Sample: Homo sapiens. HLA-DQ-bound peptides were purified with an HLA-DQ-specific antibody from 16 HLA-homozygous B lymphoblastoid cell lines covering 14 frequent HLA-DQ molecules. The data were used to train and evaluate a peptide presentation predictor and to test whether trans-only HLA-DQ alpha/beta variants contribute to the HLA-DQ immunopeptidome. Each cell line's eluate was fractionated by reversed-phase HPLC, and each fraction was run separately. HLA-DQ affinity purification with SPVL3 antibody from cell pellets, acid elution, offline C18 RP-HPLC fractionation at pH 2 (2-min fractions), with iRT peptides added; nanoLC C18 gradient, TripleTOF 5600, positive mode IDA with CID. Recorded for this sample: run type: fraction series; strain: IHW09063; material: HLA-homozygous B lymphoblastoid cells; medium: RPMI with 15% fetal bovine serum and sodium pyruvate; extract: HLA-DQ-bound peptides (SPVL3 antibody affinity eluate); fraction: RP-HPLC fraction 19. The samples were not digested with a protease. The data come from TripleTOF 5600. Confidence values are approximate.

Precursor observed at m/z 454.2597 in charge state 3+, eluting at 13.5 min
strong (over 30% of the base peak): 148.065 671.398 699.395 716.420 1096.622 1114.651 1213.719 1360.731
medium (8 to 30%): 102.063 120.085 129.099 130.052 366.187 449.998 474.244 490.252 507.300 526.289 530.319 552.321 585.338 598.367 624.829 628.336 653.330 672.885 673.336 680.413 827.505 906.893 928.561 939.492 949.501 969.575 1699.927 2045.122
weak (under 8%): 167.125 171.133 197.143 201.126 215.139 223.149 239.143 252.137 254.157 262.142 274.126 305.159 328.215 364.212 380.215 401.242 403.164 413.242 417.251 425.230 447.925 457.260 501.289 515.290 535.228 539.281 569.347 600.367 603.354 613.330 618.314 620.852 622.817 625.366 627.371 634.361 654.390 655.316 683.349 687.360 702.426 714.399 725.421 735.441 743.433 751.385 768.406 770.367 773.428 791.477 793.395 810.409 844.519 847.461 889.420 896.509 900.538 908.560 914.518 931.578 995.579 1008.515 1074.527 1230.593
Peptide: FPRNLAKSVTVE
P(correct): 99%
Modifications: none; Mass error: +4.6 ppm; Backbone bonds with an ion: 9 of 11; Precursor neutral mass: 1359.757 Da
Annotation: a1+ (120.085), y1-H2O+ (130.052), y1+ (148.065), b3++ (201.126), b3+ (401.242), b9++ (507.300), b4+ (515.290), b11-H2O++ (598.367), a5+ (600.367), b5+ (628.336), a6+ (671.398), b6+ (699.395), y7-NH3+ (716.420), b7+ (827.505), b8-H2O+ (896.509), b8+ (914.518), b9-H2O+ (995.579), b10-H2O+ (1096.622), b10+ (1114.651), b11+ (1213.719)